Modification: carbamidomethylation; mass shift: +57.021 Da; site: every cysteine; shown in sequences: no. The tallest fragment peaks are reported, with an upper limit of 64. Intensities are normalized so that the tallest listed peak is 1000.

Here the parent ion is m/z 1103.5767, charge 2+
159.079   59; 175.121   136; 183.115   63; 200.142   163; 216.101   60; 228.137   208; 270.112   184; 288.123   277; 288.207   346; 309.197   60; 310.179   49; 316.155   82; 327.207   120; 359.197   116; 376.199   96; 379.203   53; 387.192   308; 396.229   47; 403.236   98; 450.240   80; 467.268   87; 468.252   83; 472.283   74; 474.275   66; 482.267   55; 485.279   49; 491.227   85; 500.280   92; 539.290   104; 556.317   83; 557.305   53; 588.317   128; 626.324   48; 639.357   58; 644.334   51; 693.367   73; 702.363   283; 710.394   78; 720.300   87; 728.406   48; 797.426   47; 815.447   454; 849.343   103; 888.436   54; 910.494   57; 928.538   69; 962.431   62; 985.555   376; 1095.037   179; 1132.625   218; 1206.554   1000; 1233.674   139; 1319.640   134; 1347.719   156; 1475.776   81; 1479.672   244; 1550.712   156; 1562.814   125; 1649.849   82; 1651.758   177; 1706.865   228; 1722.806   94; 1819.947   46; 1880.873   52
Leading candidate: ASEVLGSSQNTFGILNNADLR
Probability correct: 99%
Modifications: none | Formula: C93H152N28O34 | Monoisotopic mass: 2205.1026 Da | Precursor error: +16.4 ppm | Bond coverage: 19 of 20 | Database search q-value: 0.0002 | Stretches of unproven order: A1-S2
Assigned peaks:
159.08: b2
175.12: y1
216.10: internal SQ
270.11: b3-H2O
288.12: b3
288.21: y2
316.16: internal SEV
359.20: a4
387.19: b4
403.24: y3
472.28: a5
474.28: y4
482.27: b5-H2O
500.28: b5
539.29: b6-H2O
557.31: b6
588.32: y5
626.32: b7-H2O
644.33: b7
702.36: y6
815.45: y7
928.54: y8
985.56: y9
1132.63: y10
1233.67: y11
1347.72: y12
1475.78: y13
1562.81: y14
1649.85: y15
1706.87: y16
1819.95: y17
Likely interfering peptide: QVVSAATACIPFLENDDSNR, charge 2, m/z 1104.04; its peaks: b2 228.14, b3 327.21, y3 376.20, b5 485.28, y4 491.23, b6 556.32, y6 720.30, b8 728.41, y7 849.34, b9 888.44, y8 962.43, y10 1206.55, y11 1319.64, y12 1479.67, y13 1550.71, y14 1651.76, y15 1722.81, y17 1880.87

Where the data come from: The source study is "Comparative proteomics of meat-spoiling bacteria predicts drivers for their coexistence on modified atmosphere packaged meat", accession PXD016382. Sample details: material: bacterial cells; medium: meat simulation medium; time: exponential growth phase. Proteins were subjected to digestion with trypsin. The peptide ions were fragmented by HCD; the mass spectrometer was Q Exactive HF-X.